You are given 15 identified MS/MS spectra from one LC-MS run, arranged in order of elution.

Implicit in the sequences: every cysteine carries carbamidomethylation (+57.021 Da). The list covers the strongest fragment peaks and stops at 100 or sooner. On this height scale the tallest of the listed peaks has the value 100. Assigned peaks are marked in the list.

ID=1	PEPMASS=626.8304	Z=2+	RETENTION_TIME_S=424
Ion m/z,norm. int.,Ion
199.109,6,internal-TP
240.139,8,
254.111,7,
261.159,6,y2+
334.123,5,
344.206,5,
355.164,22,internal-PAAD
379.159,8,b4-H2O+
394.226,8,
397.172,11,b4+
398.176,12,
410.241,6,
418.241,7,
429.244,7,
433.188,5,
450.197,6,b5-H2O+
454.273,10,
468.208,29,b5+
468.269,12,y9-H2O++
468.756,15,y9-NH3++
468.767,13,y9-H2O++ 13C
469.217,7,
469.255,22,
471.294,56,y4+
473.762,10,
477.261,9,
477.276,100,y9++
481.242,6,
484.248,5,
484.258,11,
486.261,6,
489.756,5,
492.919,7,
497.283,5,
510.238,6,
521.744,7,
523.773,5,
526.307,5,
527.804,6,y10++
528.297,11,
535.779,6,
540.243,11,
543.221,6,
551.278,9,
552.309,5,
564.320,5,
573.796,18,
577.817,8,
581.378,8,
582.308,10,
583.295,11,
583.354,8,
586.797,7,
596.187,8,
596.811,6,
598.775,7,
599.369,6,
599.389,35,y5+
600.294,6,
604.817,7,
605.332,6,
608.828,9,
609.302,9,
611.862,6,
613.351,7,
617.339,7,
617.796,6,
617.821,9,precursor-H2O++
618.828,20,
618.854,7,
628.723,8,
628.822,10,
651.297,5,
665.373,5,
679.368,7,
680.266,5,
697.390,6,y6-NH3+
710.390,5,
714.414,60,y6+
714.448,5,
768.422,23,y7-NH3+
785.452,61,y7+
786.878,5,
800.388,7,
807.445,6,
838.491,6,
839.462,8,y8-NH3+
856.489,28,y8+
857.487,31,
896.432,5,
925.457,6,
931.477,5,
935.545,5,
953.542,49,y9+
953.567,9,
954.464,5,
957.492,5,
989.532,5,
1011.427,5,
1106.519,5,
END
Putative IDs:
- [Gln->pyro-Glu]-QSTPAADKPLNK (confident, 99%)
Explained intensity: 49%
Stretches of unproven order: Q1-S2, P9-L10, N11-K12

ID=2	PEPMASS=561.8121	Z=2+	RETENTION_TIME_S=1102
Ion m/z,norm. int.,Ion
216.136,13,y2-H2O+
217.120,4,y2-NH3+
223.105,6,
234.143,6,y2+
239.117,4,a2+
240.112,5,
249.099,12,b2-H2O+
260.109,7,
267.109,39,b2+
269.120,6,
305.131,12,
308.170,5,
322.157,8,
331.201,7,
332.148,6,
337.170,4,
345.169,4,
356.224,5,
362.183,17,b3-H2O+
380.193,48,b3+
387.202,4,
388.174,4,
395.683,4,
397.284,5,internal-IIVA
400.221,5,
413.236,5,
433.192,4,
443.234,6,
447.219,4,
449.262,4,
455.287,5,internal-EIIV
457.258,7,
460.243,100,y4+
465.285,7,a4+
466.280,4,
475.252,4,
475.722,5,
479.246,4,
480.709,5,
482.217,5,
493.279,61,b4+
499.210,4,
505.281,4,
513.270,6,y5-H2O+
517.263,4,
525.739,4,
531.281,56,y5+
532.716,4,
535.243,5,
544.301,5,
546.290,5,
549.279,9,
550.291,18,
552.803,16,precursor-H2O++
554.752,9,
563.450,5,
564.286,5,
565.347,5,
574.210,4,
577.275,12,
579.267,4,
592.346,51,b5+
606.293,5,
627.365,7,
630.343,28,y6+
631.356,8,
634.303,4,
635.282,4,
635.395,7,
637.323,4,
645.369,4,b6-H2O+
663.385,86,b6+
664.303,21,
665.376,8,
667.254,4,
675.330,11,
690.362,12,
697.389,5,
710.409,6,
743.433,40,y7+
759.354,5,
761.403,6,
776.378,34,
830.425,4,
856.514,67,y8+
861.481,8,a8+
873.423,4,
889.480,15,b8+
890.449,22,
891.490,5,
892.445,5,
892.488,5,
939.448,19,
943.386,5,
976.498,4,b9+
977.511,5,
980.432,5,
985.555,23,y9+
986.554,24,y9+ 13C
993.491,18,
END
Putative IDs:
- HEIIVAPESK (confident, 99%)
Explained intensity: 60%
Stretches of unproven order: P7-E8

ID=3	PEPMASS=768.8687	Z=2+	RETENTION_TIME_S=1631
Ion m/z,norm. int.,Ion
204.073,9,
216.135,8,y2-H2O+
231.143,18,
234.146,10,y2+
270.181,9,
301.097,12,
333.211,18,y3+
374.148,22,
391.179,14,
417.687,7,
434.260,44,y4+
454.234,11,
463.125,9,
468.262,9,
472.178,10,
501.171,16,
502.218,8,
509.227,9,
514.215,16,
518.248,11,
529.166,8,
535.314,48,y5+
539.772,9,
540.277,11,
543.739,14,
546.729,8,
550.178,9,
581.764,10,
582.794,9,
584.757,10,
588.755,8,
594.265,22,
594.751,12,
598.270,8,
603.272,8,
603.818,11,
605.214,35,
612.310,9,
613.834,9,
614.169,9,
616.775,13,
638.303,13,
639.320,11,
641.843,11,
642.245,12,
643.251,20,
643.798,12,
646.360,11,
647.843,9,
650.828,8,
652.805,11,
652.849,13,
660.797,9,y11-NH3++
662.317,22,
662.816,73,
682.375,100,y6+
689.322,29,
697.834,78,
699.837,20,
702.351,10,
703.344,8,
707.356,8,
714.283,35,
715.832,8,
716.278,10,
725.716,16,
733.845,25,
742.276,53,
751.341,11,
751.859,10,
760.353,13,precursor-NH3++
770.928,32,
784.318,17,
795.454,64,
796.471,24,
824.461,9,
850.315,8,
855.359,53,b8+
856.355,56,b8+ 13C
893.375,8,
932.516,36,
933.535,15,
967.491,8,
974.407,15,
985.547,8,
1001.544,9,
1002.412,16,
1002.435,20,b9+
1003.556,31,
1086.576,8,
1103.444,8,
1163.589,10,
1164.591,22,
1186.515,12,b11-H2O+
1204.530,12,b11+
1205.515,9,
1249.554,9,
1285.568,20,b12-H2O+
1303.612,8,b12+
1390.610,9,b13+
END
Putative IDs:
- AGAWCAHTFTTVSK (fairly confident, 90%)
Explained intensity: 25%
Stretches of unproven order: A1-T8

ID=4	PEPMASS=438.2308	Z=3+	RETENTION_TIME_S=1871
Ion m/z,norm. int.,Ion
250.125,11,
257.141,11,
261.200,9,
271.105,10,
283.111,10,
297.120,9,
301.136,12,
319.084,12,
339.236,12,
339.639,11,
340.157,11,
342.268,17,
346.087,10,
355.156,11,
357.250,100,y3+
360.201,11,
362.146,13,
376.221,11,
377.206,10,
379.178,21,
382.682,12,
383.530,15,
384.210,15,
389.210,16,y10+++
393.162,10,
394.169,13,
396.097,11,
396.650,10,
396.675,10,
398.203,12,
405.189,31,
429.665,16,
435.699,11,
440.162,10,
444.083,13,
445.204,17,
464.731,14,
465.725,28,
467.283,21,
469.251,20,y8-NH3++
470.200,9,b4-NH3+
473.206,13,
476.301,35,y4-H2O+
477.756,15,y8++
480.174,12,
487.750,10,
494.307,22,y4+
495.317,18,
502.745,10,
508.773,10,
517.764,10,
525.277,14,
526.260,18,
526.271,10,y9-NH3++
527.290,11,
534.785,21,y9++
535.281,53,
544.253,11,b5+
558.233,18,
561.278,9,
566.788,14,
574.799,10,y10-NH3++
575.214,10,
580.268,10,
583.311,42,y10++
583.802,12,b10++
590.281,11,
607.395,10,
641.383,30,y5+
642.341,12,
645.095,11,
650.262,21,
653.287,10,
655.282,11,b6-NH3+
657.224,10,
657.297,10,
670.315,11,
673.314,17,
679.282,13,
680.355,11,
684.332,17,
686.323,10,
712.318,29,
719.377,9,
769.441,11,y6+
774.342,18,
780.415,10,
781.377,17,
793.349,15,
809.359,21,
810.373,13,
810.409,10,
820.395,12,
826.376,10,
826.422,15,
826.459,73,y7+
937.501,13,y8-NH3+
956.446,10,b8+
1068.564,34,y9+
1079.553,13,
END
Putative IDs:
- FPNQGQFHPLK (confident, 99%)
Explained intensity: 31%
Stretches of unproven order: P9-L10

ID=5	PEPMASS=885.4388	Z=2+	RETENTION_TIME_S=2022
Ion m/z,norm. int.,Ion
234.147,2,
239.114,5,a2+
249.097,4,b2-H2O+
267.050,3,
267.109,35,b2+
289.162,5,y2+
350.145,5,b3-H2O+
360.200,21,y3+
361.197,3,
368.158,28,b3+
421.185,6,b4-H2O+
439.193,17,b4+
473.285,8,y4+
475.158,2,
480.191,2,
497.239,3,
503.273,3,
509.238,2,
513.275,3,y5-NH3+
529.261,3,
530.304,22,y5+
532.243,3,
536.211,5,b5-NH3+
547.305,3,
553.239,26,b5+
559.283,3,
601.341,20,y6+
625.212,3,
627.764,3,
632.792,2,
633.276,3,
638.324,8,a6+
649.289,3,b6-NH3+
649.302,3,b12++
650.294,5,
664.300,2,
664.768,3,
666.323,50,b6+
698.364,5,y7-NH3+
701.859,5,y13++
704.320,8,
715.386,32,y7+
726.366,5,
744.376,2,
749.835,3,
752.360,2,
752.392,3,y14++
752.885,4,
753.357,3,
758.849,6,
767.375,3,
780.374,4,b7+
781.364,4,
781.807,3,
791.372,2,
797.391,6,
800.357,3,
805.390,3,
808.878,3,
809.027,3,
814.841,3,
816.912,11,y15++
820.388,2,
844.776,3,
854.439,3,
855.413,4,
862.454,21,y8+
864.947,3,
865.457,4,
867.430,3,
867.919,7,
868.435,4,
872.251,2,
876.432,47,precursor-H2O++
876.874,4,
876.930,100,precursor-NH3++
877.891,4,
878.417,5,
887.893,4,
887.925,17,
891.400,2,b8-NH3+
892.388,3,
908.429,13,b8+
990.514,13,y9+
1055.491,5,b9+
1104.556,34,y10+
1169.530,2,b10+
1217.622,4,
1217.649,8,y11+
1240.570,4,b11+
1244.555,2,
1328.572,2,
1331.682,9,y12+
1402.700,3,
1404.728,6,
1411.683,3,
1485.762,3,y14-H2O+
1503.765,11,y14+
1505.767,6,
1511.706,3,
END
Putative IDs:
- HETANINQFNAGIANR (confident, 99%)
Explained intensity: 73%
Stretches of unproven order: N15-R16

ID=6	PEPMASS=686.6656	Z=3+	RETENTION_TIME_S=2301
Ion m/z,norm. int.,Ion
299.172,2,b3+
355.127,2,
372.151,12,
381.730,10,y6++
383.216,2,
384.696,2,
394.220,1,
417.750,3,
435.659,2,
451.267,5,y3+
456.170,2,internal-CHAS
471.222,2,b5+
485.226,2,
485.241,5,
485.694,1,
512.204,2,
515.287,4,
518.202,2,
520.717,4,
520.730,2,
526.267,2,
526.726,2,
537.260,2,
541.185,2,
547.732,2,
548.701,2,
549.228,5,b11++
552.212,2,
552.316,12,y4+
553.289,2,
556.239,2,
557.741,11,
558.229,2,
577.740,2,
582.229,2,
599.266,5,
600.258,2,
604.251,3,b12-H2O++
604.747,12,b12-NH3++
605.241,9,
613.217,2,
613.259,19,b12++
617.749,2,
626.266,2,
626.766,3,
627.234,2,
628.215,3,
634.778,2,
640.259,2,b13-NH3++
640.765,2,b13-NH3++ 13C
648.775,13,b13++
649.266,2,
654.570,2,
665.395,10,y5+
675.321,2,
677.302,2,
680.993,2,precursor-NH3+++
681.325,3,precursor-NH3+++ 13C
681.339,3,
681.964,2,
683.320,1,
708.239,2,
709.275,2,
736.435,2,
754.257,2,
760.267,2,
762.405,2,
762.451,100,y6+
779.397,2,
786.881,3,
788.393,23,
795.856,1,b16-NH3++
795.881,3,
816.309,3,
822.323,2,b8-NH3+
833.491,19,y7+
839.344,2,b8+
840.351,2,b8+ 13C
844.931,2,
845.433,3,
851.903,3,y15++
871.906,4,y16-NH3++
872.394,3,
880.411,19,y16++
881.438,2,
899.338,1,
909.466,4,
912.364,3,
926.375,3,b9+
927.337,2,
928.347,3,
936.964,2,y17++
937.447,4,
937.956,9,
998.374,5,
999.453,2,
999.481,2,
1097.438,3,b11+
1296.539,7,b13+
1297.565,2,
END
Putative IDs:
- ANIGDCHASGNQAPITYIR (confident, 99%)
Explained intensity: 56%
Stretches of unproven order: A1-N2, C6-A8, G10-N11, Y17-R19

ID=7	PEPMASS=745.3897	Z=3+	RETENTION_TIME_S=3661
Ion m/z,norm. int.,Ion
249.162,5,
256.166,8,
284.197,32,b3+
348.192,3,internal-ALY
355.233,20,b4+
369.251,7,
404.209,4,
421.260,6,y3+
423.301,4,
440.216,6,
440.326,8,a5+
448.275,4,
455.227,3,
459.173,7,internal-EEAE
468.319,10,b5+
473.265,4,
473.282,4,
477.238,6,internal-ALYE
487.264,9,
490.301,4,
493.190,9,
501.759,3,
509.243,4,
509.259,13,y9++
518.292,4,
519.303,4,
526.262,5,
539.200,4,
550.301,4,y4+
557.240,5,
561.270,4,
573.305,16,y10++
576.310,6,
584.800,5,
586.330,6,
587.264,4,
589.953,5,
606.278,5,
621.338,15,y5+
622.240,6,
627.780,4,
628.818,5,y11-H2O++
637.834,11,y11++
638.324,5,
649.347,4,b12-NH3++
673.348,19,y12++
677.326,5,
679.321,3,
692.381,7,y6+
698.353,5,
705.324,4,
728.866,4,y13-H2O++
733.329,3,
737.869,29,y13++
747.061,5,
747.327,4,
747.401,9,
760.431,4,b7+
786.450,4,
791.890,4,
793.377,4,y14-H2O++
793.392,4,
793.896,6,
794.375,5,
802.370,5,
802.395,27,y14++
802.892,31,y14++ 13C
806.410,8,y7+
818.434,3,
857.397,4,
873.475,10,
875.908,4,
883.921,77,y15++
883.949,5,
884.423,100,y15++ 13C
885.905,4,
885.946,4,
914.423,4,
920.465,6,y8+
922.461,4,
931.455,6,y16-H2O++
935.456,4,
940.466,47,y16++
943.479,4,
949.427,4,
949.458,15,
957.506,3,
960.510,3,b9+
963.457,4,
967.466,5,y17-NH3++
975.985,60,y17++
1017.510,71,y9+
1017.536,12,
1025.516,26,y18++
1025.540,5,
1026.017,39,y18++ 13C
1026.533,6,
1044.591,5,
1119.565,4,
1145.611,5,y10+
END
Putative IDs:
- ALVALYEEAEKPNNAAEFVR (confident, 99%)
Explained intensity: 70%
Stretches of unproven order: A1-L2, F18-R20

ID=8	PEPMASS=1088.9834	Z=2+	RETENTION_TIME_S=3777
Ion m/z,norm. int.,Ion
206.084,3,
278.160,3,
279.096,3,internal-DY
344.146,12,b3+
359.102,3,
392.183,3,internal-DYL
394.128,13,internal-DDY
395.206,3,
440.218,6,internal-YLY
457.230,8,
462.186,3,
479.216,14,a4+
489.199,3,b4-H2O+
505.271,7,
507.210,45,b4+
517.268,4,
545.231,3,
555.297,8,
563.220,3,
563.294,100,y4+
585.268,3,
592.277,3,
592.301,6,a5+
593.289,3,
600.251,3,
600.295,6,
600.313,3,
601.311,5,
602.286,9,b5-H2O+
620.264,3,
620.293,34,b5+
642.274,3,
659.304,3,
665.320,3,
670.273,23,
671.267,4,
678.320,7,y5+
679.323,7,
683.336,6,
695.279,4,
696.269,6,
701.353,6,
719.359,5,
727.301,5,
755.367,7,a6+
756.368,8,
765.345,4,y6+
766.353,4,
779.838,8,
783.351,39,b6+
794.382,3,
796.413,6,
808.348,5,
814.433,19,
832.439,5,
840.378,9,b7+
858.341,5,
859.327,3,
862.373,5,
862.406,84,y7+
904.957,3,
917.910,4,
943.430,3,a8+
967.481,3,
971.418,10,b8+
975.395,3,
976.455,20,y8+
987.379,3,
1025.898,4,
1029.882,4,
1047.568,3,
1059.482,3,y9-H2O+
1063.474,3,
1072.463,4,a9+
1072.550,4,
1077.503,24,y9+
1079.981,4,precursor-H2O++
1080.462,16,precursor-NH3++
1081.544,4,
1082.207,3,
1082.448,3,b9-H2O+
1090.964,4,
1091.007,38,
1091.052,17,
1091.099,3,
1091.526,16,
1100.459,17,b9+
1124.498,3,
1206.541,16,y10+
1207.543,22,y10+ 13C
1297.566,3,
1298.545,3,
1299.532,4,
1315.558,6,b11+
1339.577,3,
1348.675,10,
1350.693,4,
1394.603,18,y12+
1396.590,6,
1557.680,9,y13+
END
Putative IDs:
- IDDYLYGMETNPSDPQYR (confident, 99%)
Explained intensity: 60%
Stretches of unproven order: I1-D3, P15-R18

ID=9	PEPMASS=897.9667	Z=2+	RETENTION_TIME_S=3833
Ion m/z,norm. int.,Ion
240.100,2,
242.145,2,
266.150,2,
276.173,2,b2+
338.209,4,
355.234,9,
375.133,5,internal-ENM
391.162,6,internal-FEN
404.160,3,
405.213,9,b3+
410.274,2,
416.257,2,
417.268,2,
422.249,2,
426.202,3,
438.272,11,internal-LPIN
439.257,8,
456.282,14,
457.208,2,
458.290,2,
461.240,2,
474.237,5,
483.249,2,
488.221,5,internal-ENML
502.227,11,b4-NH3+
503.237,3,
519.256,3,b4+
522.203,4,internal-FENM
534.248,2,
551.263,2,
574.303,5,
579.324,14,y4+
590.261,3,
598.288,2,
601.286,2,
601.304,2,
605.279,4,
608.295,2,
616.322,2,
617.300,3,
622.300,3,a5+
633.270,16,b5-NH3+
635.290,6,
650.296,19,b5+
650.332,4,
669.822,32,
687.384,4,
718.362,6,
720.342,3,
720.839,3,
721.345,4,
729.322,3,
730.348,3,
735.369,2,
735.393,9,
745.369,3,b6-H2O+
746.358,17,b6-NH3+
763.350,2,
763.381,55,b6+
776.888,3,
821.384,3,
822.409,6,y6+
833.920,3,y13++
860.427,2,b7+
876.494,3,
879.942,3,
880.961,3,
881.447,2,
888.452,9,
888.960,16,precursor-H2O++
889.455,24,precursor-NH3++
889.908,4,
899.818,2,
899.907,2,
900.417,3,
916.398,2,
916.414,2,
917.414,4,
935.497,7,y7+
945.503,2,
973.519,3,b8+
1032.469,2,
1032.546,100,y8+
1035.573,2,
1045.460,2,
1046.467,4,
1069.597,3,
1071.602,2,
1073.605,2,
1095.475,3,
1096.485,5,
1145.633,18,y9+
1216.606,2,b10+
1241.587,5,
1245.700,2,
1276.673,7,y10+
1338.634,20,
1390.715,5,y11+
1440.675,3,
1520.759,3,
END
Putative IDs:
- KFENMLPINEYIQR (confident, 99%)
Explained intensity: 57%
Stretches of unproven order: N9-E10, Y11-R14

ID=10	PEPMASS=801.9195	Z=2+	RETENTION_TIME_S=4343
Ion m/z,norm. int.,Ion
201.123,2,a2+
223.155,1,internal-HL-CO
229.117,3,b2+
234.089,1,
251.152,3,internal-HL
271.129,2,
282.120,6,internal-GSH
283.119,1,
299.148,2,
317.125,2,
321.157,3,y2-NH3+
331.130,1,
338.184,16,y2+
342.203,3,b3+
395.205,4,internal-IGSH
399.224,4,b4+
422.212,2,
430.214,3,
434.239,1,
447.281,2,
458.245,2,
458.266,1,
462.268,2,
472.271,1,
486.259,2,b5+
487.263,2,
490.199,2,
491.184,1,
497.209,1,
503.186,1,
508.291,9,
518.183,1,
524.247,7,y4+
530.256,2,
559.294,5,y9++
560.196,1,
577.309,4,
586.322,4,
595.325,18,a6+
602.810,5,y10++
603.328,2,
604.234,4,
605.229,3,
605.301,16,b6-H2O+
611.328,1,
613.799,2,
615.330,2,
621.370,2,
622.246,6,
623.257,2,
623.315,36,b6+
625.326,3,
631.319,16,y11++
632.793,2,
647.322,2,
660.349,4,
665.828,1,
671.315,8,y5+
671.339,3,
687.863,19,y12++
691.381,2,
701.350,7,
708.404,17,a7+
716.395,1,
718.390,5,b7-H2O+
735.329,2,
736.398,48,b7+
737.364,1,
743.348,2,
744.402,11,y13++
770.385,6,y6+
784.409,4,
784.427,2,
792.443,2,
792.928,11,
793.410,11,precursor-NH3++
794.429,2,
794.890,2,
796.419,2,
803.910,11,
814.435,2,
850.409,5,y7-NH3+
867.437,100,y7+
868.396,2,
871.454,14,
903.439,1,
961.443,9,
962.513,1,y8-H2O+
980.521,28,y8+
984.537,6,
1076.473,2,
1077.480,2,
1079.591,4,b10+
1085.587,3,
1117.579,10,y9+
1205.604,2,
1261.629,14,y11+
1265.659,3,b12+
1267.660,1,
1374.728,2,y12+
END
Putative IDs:
- DLIGSHLPVFGEYR (confident, 99%)
Explained intensity: 70%
Stretches of unproven order: G11-E12, Y13-R14

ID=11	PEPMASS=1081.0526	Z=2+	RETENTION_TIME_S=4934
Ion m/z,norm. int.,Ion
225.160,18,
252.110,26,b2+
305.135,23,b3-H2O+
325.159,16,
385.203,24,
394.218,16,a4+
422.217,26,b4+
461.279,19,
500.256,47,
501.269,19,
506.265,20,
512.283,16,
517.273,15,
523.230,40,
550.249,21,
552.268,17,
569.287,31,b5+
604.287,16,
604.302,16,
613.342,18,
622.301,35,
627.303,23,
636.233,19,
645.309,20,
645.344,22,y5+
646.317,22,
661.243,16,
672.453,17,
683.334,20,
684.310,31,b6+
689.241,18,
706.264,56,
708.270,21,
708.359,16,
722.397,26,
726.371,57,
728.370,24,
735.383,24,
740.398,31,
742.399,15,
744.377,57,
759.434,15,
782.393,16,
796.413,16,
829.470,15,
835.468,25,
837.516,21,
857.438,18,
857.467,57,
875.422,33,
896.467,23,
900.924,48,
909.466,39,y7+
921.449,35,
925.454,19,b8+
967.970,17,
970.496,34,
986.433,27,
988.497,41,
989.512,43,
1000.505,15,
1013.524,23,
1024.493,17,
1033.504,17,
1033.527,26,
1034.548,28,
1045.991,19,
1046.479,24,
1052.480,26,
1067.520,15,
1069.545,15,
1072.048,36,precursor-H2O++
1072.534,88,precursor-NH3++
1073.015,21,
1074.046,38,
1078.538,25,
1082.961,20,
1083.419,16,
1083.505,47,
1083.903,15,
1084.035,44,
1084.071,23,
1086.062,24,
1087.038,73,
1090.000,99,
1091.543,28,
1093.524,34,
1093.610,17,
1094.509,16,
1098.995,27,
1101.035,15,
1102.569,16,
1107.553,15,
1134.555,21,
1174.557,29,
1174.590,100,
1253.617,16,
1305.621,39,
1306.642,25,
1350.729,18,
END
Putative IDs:
- HNAVFDQLDLVTYEEVIR (fairly confident, 90%)
Explained intensity: 13%
Stretches of unproven order: H1-N2, A3-V4, Q7-L8, D9-V11, T12-Y13, E14-R18

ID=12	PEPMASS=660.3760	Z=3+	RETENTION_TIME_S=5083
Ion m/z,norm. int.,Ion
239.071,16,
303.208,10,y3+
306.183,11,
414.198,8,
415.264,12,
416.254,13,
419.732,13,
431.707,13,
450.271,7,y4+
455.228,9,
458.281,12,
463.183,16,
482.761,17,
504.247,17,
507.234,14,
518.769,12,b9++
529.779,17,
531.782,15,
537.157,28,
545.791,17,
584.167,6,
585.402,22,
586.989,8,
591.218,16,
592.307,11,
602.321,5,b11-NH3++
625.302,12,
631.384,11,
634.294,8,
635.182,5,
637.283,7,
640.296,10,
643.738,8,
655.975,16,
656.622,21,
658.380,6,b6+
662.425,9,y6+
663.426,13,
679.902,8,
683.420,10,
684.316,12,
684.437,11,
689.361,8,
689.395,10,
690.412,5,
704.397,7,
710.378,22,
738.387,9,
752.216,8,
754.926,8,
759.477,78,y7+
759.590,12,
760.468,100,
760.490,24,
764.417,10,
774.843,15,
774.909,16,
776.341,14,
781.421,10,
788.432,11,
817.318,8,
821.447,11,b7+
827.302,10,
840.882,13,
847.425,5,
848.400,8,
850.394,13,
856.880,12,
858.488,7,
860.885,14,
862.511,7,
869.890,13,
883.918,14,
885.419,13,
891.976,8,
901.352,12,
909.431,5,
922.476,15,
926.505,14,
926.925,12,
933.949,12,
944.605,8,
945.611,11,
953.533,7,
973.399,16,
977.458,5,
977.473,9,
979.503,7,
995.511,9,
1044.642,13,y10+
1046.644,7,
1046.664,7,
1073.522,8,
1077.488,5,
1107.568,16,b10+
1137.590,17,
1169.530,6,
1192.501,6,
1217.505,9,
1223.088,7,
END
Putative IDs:
- DKTTVIYNTALPVIFGVK (fairly confident, 90%)
Explained intensity: 13%
Stretches of unproven order: D1-I6, V13-I14, G16-K18

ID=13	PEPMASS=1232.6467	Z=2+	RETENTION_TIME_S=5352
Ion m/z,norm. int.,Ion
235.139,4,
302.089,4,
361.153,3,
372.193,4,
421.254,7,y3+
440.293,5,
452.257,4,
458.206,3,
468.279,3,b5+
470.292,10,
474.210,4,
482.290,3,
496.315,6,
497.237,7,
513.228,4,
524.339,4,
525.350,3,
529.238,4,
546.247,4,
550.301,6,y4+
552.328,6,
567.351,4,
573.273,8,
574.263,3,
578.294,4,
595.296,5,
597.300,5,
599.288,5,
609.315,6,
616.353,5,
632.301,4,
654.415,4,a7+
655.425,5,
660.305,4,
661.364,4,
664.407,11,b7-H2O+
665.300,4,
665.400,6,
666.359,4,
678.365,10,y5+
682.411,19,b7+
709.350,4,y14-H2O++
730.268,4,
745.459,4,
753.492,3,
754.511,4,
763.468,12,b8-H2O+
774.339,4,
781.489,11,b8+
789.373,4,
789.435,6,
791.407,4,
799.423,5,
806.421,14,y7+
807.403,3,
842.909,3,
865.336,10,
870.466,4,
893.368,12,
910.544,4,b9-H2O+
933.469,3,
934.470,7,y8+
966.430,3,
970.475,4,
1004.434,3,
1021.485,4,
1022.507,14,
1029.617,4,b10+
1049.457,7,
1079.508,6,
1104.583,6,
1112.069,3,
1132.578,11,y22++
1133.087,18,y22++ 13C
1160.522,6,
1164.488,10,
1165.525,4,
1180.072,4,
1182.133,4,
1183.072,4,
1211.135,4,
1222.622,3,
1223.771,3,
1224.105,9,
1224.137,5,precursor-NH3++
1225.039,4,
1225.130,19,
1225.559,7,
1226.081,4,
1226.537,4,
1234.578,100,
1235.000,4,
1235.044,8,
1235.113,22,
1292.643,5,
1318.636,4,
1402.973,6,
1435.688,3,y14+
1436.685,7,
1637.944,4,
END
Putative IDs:
- SIGPLTIVFTGSGNVSQGAQEVFR (fairly confident, 90%)
Explained intensity: 22%
Stretches of unproven order: S1-I2, G3-L5, T6-I7, F9-T10, G11-S16, G18-A19, V22-R24

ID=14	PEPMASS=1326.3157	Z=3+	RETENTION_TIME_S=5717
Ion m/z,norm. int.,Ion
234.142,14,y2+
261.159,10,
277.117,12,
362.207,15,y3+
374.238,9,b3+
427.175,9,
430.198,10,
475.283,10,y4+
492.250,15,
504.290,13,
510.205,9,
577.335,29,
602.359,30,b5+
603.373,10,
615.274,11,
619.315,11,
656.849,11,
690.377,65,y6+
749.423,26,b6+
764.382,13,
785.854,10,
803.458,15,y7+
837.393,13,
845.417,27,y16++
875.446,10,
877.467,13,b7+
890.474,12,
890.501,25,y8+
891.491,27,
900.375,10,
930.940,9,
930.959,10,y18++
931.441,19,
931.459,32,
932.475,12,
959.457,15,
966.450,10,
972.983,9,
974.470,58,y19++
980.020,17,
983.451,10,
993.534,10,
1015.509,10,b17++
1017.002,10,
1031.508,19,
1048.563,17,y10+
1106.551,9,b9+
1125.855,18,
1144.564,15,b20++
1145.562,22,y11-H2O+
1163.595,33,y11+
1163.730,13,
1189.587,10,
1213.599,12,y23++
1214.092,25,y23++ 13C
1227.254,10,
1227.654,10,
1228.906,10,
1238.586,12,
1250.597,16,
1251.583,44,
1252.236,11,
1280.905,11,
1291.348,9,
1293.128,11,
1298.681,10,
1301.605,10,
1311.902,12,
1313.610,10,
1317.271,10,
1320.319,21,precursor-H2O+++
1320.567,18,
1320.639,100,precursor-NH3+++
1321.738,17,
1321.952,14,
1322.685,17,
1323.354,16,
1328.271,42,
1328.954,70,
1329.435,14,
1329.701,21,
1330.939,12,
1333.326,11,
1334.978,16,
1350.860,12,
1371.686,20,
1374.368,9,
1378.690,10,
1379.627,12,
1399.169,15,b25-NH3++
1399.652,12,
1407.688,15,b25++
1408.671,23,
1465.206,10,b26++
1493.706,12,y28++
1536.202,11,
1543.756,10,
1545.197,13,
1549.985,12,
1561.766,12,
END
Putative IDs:
- ILFEVFQNDMSQVHDLLSNGPNTDVDSASLNTLQSK (confident, 99%)
Explained intensity: 37%
Stretches of unproven order: I1-F3, E4-V5, M10-V13, H14-L17, N19-G20, P21-V25, S27-A28, N31-T32, S35-K36

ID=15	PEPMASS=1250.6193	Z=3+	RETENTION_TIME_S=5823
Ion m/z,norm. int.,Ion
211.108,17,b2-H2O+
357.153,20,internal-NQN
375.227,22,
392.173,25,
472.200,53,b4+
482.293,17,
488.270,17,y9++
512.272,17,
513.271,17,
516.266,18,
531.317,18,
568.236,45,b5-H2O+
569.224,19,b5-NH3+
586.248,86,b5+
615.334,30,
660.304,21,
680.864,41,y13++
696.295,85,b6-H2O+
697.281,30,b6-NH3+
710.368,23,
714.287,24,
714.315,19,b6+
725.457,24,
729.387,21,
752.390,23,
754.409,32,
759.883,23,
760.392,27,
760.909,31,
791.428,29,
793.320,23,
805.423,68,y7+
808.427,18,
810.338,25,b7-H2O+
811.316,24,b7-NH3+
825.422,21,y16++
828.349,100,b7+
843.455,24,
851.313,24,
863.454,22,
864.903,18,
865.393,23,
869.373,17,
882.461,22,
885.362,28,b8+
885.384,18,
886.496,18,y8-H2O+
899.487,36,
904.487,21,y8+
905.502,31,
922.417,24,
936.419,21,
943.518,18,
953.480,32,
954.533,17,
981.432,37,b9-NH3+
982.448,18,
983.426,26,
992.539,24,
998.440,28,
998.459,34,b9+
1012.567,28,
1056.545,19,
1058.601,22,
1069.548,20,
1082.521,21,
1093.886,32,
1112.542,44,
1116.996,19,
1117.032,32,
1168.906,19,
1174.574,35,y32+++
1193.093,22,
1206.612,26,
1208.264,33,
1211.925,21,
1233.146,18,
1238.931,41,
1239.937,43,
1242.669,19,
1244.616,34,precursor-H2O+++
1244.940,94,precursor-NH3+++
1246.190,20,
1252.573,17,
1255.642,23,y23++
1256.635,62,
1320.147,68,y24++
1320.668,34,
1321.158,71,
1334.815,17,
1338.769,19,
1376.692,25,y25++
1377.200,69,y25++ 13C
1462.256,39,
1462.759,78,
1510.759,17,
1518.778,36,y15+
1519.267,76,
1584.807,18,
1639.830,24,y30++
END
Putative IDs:
- EVDQNQNGIIETEEFLQLMSALNTGAVSTSHFVK (fairly confident, 90%)
Explained intensity: 39%
Stretches of unproven order: E1-V2, D3-Q4, T12-L18, S20-A21, L22-G25, S28-K34

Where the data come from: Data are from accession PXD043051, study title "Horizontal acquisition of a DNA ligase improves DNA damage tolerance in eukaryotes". Source species: Adineta vaga. Sample conditions: material: whole animal soluble protein extract. Digestion: trypsin. The instrument in this experiment was timsTOF Pro.